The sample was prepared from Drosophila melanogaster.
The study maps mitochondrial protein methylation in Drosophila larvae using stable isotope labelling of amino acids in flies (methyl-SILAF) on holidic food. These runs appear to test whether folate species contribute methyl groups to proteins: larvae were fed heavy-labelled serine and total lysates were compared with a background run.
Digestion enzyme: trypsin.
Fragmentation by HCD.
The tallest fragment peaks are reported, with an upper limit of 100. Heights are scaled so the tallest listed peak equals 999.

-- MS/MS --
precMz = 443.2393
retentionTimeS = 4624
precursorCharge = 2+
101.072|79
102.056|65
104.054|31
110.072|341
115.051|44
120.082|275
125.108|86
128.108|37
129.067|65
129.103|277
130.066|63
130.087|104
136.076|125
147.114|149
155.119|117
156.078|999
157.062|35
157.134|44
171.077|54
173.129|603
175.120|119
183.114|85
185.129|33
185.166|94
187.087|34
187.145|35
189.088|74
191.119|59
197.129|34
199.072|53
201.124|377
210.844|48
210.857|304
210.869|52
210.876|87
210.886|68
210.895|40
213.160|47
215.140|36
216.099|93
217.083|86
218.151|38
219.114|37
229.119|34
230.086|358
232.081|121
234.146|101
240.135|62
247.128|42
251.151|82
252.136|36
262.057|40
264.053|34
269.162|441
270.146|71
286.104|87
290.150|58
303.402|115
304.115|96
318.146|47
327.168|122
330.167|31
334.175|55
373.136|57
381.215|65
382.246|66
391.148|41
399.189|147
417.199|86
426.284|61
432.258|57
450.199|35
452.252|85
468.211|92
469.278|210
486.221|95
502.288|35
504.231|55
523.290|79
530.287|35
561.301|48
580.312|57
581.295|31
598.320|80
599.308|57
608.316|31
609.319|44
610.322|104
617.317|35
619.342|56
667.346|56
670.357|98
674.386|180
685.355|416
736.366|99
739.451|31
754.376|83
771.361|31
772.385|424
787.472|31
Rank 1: LSSESLLH (0.99)
Formula: C38H64N10O14; Matched intensity: 50%; Bonds covered: 7 of 7; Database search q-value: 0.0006; Protein: AT02348p (UQCR-C2, Q9VV75); Position in protein: 191-198; Cleavage: one end was not made by the enzyme; Order not fixed by the main ion series: none
Peak identities:
156.078	y1
269.162	y2
382.246	y3
469.278	y4
598.320	y5
685.355	y6
772.385	y7
201.124	b2
417.199	b4
504.231	b5
617.317	b6
251.151	y2-18
580.312	y5-18
667.346	y6-18
334.175	y6-18^2+
754.376	y7-18
183.114	b2-18
270.146	b3-18
399.189	b4-18
486.221	b5-18
599.308	b6-18
173.129	a2
189.088	internal SE-28
199.072	internal SE-18
217.083	internal SE
286.104	internal SSE-18
304.115	internal SSE
330.167	internal ESL
391.148	internal SSES
102.056	imm(E)
110.072	imm(H)